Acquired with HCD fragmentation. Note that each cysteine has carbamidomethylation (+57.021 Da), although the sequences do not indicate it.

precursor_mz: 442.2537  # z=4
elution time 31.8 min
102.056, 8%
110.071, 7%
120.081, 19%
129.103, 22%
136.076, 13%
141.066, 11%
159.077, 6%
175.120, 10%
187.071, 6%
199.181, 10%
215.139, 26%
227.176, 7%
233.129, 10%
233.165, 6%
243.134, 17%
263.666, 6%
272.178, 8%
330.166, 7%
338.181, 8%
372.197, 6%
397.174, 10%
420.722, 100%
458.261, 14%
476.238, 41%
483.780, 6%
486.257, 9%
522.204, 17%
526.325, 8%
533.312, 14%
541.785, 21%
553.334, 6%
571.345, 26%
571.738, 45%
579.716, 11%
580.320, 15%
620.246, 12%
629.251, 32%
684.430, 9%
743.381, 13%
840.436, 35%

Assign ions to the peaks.
y6++ at 420.722; y7-H2O++ at 476.238; y6 at 840.436; int. LE-CO at 215.139; b5 at 571.345; y8++ at 541.785; int. LE at 243.134; y4 at 580.320; b4 at 458.261; y5 at 743.381; imm Y at 136.076; int. LL-CO at 199.181; y1 at 175.120; b6 at 684.430; imm E at 102.056; y2 at 338.181; int. TDL at 330.166; int. LL at 227.176; b5-H2O at 553.334; y5++ at 372.197

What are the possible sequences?
LKTDLLLEPYNKYR
Reliability: firm
Alternatives: none close

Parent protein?
Myosin-9 (MYH9, P35579), residues 288 to 301.

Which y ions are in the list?
y1, y2, y4, y5, y6 and y8.

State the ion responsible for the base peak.
That's y6++ at m/z 420.722, in other words the last 6 residues (PYNKYR), charge 2+.

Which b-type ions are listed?
b4, b5 and b6.